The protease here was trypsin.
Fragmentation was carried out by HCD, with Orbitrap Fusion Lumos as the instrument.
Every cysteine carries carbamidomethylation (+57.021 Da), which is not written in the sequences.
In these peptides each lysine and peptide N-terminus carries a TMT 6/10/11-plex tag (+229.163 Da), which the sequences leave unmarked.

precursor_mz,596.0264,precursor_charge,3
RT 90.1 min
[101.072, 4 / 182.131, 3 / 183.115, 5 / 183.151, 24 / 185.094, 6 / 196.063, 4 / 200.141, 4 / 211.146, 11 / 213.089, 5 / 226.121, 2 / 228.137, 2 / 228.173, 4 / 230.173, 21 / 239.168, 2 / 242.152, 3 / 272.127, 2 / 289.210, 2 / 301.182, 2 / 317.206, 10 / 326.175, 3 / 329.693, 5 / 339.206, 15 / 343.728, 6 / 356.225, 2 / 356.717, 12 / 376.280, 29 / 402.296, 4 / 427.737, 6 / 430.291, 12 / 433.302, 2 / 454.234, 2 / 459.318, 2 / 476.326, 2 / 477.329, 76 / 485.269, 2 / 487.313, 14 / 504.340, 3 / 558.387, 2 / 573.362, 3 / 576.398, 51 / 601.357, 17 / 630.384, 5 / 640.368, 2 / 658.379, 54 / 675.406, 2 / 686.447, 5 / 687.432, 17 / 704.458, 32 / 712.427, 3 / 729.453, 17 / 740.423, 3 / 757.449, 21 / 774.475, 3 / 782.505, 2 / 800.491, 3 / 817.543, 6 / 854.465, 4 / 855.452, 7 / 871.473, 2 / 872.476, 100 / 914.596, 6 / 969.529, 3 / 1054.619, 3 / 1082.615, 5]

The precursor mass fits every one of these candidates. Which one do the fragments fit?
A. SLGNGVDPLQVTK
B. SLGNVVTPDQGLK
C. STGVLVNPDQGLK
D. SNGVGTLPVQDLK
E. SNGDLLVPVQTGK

A fits best. Matched b and y ions stand at 16 for A, 5 for B, 3 for C, 3 for D and 3 for E.

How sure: 99%
Labelled peaks: 872.476 b7 | 477.329 y2 | 658.379 b5 | 576.398 y3 | 704.458 y4 | 376.280 y1 | 183.151 int PL-CO | 757.449 b6 | 230.173 intact tag | 601.357 b4 | 687.432 y4-NH3 | 729.453 a6 | 339.206 int PLQ | 487.313 b3 | 430.291 b2 | 211.146 int PL | 317.206 b1 | 855.452 b7-NH3 | 817.543 y5 | 185.094 int DP-CO | 343.728 y4-H2O 2+ | 914.596 y6 | 630.384 a5 | 1082.615 b9 | 686.447 y4-H2O | 213.089 int DP | 101.072 immonium Q | 200.141 int QV-CO | 854.465 b7-H2O | 402.296 a2 | 573.362 a4 | 1054.619 a9 | 326.175 int DPL | 242.152 int LQ | 740.423 b6-NH3 | 969.529 b8 | 239.168 y2 2+ | 454.234 int DPLQ | 289.210 a1 | 459.318 a3 | 640.368 b5-H2O | 272.127 int GVD | 558.387 y3-H2O | 228.137 int QV